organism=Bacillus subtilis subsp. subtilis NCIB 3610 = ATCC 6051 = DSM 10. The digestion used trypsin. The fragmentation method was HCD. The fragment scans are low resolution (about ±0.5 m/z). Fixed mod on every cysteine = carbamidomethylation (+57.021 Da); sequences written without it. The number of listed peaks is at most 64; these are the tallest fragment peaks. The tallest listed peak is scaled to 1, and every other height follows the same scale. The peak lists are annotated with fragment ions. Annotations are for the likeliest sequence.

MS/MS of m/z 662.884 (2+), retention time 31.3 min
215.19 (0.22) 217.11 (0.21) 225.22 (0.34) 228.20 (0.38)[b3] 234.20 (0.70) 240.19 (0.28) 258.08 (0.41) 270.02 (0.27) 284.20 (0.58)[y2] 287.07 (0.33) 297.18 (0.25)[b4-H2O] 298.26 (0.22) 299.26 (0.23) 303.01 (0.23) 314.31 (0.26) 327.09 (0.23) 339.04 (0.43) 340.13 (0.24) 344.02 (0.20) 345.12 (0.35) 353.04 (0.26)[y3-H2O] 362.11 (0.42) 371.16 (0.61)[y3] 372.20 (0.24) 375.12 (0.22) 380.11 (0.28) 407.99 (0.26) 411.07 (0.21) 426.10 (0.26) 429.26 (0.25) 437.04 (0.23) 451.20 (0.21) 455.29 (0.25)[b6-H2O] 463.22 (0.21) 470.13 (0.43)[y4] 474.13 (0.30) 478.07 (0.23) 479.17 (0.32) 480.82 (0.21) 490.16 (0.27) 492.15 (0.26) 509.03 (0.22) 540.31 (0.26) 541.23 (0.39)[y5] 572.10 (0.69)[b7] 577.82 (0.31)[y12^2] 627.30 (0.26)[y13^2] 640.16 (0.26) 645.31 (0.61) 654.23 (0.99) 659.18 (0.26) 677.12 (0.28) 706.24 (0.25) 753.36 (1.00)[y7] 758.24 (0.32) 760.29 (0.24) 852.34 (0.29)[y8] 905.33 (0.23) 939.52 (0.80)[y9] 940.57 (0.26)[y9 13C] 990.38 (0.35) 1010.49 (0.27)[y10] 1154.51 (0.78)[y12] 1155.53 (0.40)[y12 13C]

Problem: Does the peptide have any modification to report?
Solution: Nope.

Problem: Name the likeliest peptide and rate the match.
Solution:
- AVGSASVVLAVSHK (confidence 99%)

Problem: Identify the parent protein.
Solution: Putative teichuronic acid biosynthesis glycosyltransferase TuaC (tuaC, O32272), residues 161 to 174.